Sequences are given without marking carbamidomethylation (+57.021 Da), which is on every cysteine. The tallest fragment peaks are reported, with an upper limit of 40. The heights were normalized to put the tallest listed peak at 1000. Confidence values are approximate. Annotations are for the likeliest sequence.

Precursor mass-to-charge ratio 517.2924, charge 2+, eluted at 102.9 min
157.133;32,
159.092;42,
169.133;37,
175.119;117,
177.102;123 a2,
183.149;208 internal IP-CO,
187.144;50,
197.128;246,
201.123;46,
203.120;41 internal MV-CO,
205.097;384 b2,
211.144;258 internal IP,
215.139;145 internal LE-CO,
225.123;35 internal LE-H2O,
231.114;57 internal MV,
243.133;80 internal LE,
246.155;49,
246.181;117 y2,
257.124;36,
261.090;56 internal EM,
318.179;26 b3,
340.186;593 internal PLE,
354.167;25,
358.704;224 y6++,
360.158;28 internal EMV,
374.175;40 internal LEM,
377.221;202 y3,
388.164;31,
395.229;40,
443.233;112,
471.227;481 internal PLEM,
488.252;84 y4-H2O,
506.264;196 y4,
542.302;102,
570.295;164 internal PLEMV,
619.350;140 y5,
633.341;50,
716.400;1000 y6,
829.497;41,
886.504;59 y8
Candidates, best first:
#1 FGIPLEMVK [confident]
Theoretical neutral mass: 1032.5678 Da; Precursor error: +2.4 ppm; Protein: Aldehyde oxidoreductase molybdenum-binding subunit PaoC (xdhB, Q5LVP7); Measured neutral mass: 1032.570 Da

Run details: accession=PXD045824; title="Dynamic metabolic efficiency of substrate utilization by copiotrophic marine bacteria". Species in the dataset: Alteromonas macleodii and Ruegeria pomeroyi DSS-3. Sample details: strain: DSS-3; material: cells; medium: glucose + acetate. enzyme=trypsin. Instrument used: Orbitrap Fusion.